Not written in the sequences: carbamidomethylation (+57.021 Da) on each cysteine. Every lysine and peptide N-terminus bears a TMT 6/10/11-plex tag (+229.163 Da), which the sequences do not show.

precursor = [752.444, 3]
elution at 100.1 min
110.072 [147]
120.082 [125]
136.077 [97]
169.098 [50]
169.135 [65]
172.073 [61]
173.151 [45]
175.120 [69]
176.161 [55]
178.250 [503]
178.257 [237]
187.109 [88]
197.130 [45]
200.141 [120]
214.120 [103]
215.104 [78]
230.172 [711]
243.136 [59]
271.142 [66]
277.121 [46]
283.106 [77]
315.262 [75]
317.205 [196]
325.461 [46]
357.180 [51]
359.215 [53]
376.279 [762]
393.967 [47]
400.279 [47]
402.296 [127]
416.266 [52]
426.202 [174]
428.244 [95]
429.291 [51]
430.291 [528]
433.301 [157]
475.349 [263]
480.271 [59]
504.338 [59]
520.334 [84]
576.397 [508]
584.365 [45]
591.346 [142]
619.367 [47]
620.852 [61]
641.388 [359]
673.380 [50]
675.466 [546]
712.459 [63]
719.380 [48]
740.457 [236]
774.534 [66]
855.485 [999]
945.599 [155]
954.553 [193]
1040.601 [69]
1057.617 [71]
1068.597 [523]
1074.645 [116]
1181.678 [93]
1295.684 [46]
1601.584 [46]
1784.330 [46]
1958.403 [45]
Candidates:
1. SIPGGVDVNIEGNVVTVK, 0.99
Calculated monoisotopic mass: 2254.2938 Da | Backbone bonds with an ion: 15 of 17 | Species: Desulfitobacterium hafniense | Neutral mass: 2254.310 Da | Peptide ends: one end was not made by the enzyme | Order not fixed by the main ion series: P3-G4, G12-N13
Fragment matches: 376.279 is y1+, 475.349 is y2+, 576.397 is y3+, 675.466 is y4+, 774.534 is y5+, 945.599 is y7+, 1074.645 is y8+, 317.205 is b1+, 430.291 is b2+, 584.365 is b4+, 641.388 is b5+, 740.457 is b6+, 855.485 is b7+, 954.553 is b8+, 1068.597 is b9+, 1181.678 is b10+, 1057.617 is y8-NH3+, 402.296 is a2+, 712.459 is a6+, 1040.601 is a9+, 172.073 is internal GN, 187.109 is internal VD-CO, 214.120 is internal VN, 215.104 is internal VD, 243.136 is internal IE, 271.142 is internal GNV, 357.180 is internal NIE, 426.202 is internal PGGVD, 230.172 is tag ion

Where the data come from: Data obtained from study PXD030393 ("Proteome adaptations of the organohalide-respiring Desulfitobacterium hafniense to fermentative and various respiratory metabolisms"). This sample is of Desulfitobacterium hafniense DCB-2 origin. Recorded for this sample: strain: DCB-2; material: cells; extract: OFF-Gel peptide fraction; fraction: 02. Digestion of the proteins employed trypsin. Acquisition details: instrument Orbitrap Fusion Lumos, fragmentation HCD.